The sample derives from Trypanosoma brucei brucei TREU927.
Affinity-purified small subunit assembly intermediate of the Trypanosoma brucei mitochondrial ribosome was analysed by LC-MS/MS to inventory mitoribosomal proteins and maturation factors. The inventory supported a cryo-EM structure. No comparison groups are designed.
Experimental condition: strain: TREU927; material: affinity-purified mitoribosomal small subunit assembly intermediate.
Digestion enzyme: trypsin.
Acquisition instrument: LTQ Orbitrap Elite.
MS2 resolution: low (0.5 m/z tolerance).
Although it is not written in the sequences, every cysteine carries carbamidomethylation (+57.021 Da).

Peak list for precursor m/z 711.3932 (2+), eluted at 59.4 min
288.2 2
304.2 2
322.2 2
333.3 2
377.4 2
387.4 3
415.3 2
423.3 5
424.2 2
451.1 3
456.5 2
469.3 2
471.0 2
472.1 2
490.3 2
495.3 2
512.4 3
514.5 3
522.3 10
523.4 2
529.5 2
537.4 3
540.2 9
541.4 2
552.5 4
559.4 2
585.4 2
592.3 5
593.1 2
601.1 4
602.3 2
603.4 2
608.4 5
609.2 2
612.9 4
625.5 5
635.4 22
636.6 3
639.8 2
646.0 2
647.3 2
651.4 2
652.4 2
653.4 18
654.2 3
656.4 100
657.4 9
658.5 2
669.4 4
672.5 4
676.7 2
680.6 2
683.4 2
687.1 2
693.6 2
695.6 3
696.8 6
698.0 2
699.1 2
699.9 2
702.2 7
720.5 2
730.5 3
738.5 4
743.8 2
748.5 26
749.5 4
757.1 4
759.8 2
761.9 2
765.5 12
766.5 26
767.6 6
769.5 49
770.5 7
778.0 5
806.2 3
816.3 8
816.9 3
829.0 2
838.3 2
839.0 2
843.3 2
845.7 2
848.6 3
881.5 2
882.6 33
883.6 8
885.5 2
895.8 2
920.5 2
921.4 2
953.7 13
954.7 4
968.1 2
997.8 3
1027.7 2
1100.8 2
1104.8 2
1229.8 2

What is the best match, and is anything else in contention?
* YGTFAILPGDLVR, 99%

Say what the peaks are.
y6 at 656.4; y7 at 769.5; y8 at 882.6; b7 at 766.5; b7-H2O at 748.5; b6-H2O at 635.4; b6 at 653.4; y9 at 953.7; b5-H2O at 522.3; b5 at 540.2; y6 isotope at 657.4; y8 isotope at 883.6; y7 isotope at 770.5; b7 isotope at 767.6; b7-H2O isotope at 749.5; y9 isotope at 954.7; a7 at 738.5; b6 isotope at 654.2; a5 at 512.4; y3 at 387.4; b6-H2O isotope at 636.6; b3-H2O at 304.2; b3 at 322.2; y10 at 1100.8; b5-H2O isotope at 523.4

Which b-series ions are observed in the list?
b3, b5, b6 and b7.